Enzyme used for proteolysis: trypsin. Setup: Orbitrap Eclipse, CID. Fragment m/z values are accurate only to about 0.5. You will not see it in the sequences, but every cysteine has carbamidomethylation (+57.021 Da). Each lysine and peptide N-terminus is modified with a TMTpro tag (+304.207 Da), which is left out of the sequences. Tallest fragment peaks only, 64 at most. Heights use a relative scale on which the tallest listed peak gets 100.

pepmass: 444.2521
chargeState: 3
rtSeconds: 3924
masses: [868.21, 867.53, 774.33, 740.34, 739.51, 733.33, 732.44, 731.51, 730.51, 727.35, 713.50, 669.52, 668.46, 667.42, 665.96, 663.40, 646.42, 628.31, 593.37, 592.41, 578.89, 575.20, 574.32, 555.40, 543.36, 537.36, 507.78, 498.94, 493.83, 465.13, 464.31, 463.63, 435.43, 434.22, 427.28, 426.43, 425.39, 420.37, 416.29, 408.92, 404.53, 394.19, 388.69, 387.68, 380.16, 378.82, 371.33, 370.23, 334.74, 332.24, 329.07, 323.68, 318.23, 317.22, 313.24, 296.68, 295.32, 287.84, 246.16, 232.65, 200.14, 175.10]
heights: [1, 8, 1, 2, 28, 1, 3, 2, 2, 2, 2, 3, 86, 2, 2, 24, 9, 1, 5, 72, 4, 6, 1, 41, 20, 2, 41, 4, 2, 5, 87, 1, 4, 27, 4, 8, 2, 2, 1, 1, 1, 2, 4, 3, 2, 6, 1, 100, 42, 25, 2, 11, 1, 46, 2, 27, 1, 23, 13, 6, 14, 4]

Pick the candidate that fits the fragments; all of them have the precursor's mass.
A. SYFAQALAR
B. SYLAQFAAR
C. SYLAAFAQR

Answer: B
Matching b and y ions: 4 for A, 14 for B and 9 for C.

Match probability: 99%
Annotated peaks: {"y1+": 175.10, "y2+": 246.16, "y3+": 317.22, "y4+": 464.31, "y4++": 232.65, "y5+": 592.41, "y5++": 296.68, "y6+": 663.40, "y6++": 332.24, "y7++": 388.69, "b2+": 555.40, "b3+": 668.46, "b3++": 334.74, "b4+": 739.51, "b4++": 370.23, "b5+": 867.53, "b5++": 434.22, "b6++": 507.78, "b7++": 543.36, "b8++": 578.89, "y6-NH3+": 646.42, "b5-H2O++": 425.39, "b6-H2O++": 498.94, "y4+ 13C": 465.13, "y5+ 13C": 593.37, "b3+ 13C": 669.52, "b4+ 13C": 740.34}